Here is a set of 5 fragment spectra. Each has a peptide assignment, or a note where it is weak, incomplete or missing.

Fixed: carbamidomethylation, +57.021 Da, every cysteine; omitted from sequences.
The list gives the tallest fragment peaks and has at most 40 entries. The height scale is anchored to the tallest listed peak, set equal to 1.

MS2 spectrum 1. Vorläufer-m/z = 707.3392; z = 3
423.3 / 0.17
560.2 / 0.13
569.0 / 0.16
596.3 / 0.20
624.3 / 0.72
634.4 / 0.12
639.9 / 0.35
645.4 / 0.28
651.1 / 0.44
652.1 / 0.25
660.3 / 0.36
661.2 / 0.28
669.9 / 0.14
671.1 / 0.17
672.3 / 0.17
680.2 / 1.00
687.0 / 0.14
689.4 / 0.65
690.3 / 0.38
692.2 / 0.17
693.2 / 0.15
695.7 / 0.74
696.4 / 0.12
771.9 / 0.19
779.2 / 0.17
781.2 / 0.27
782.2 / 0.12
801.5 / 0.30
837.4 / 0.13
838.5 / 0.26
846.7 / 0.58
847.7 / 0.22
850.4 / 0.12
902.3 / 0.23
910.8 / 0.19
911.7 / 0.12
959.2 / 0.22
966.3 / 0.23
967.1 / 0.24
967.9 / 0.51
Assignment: ADLEMQIESLTEELAYLK plus an aluminium ion in place of three protons (+23.958 Da), site not determined
ID confidence: 0.25
Alternatives: none
Ion assignments:
423.3	y3
560.2	b5
660.3	y11²⁺
781.2	y13²⁺
801.5	b7
846.7	y14²⁺
967.9	y16²⁺

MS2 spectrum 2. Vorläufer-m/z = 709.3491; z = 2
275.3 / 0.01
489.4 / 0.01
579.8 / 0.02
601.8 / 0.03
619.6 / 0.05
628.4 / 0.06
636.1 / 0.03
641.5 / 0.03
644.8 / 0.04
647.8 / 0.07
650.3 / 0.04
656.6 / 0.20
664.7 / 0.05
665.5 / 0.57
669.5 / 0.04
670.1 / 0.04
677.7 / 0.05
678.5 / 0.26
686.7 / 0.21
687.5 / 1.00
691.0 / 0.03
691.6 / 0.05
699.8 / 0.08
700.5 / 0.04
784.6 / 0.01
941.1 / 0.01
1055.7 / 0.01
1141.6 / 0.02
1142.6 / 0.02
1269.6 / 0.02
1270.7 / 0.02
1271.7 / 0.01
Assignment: TNAENEFVTIKK + an aluminium ion in place of three protons (+23.958 Da) (site open)
ID confidence: 0.40
Alternatives: none
Ion assignments:
275.3	y2
489.4	y4
601.8	y10²⁺
700.5	p-H2O²⁺

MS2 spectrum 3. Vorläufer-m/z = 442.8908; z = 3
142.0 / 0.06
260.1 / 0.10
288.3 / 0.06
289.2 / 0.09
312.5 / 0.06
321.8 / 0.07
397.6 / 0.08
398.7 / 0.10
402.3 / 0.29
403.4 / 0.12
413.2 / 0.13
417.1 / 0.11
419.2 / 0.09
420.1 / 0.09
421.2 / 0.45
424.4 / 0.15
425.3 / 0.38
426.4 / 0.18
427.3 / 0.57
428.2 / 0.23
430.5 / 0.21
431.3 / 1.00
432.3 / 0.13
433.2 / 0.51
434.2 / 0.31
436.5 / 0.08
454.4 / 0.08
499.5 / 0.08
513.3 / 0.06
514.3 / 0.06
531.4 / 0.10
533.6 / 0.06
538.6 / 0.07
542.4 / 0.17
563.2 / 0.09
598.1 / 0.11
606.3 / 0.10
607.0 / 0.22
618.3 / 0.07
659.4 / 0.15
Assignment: NSKIEISELNR with an aluminium ion in place of three protons (+23.958 Da) (unlocalised)
ID confidence: 0.90
Alternatives: none
Ion assignments:
289.2	y2
398.7	b7²⁺
402.3	y3
425.3	b4-H2O
454.4	b8-H2O²⁺
499.5	y8²⁺
513.3	y4-H2O
531.4	y4
563.2	y9²⁺
607.0	y10²⁺
618.3	y5

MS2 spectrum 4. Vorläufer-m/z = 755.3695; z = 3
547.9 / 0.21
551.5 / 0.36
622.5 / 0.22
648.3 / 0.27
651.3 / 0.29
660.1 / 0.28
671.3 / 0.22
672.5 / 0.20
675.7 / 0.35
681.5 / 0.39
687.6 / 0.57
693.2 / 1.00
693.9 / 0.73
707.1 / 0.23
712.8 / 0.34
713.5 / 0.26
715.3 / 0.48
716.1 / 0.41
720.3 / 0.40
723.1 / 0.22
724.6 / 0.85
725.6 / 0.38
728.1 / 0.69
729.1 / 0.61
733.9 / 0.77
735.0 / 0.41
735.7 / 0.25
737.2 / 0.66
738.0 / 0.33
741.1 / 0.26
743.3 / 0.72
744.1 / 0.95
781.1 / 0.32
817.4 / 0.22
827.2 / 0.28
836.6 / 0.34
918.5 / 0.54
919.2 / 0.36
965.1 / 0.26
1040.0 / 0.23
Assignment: ADLEM[Oxidation]QIESLTEELAYLKK + an aluminium ion in place of three protons (+23.958 Da) (site open)
ID confidence: 0.90
Alternatives: none
Ion assignments:
547.9	y9²⁺
551.5	y4
622.5	y5
648.3	y11²⁺
724.6	y12²⁺
735.7	y6
781.1	y13²⁺
817.4	b7
918.5	y15²⁺
1040.0	y17²⁺

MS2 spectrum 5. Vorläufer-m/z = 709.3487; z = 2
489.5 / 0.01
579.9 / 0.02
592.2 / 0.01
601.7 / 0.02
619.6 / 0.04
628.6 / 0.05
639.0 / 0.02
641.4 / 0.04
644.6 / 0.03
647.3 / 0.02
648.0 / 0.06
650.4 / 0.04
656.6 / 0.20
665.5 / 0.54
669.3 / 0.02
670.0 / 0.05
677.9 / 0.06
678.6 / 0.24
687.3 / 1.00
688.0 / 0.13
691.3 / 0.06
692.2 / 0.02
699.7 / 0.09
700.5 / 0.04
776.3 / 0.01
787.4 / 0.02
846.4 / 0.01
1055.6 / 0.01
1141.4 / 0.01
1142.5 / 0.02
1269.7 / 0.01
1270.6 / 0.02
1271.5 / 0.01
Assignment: TNAENEFVTIKK + an aluminium ion in place of three protons (+23.958 Da) (site open)
ID confidence: 0.40
Alternatives: none
Ion assignments:
601.7	y10²⁺

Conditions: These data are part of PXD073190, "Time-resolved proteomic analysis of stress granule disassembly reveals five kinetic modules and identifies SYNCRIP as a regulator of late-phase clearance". Sample organism: Homo sapiens. Conditions of this sample: strain: HEK293T; material: stress granule cores (cells); genotype: Halo-FLAG-G3BP1 expression; treatment: sodium arsenite stress then recovery, VL1 UV crosslinking; dose: 300 µM arsenite, 30 min; extract: anti-FLAG immunoprecipitation of G3BP1-proximal proteins. The peptides result from digestion with trypsin. The instrument was LTQ Orbitrap, and the fragmentation method was CID. Expect fragment mass errors of up to 0.5 m/z.